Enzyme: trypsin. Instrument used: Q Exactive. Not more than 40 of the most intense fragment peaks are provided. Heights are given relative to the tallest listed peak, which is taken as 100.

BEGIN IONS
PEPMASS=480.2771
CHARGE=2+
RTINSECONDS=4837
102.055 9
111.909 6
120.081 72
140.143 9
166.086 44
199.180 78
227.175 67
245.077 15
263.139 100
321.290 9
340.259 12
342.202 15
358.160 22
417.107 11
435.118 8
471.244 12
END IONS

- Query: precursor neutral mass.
  First m/z − 1.00728, then × 2: 958.540 Da.

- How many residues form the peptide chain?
  It has 8 residues.

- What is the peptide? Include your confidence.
  LLLLDEPF
Confidence: confident
Other candidates: none close

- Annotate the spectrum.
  {"102.055": "imm. E", "120.081": "imm. F", "166.086": "y1", "199.180": "a2", "227.175": "b2", "245.077": "int(DE)", "263.139": "y2", "340.259": "b3", "342.202": "int(LLD)", "358.160": "int(LDE)", "471.244": "int(LLDE)"}